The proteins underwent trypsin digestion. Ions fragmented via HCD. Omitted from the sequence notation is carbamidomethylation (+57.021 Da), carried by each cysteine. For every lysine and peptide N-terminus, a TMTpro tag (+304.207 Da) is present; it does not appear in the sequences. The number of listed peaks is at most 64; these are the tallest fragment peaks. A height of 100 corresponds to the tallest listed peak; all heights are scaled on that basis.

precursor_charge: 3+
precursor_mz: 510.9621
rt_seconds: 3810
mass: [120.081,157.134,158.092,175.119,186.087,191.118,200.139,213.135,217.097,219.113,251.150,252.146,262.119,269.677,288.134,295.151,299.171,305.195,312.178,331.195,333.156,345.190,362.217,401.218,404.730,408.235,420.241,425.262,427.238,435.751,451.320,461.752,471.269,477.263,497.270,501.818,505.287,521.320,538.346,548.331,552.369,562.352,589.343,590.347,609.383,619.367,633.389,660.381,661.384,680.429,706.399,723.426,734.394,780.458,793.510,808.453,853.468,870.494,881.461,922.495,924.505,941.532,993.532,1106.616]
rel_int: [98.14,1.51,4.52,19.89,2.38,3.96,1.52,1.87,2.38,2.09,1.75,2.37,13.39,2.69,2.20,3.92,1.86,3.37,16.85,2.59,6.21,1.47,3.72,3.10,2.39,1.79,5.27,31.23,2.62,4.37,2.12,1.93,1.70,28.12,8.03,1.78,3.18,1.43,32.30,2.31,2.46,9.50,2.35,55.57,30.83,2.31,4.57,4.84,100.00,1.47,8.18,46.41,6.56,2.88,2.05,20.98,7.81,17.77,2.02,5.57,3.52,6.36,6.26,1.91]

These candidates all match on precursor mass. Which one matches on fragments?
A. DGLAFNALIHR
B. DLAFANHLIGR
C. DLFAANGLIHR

A fits best. Counting the matched b and y ions gives 22 for A, 3 for B and 10 for C.

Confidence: 99%
Peak identities: 120.081 (immonium F), 158.092 (y1-NH3), 175.119 (y1), 186.087 (internal NA), 191.118 (internal AF-CO), 213.135 (y3 2+), 219.113 (internal AF), 251.150 (internal IH), 262.119 (internal FN), 269.677 (y4 2+), 295.151 (y2-NH3), 299.171 (internal NAL), 305.195 (y5 2+), 312.178 (y2), 333.156 (internal AFN), 362.217 (y6 2+), 408.235 (y3-NH3), 420.241 (b1), 425.262 (y3), 427.238 (y7-NH3 2+), 435.751 (y7 2+), 471.269 (y8 2+), 477.263 (b2), 505.287 (parent-NH3 3+), 521.320 (y4-NH3), 538.346 (y4), 562.352 (a3), 590.347 (b3), 609.383 (y5), 633.389 (a4), 661.384 (b4), 706.399 (y6-NH3), 723.426 (y6), 780.458 (a5), 808.453 (b5), 853.468 (y7-NH3), 870.494 (y7), 922.495 (b6), 924.505 (y8-NH3), 941.532 (y8), 993.532 (b7), 1106.616 (b8)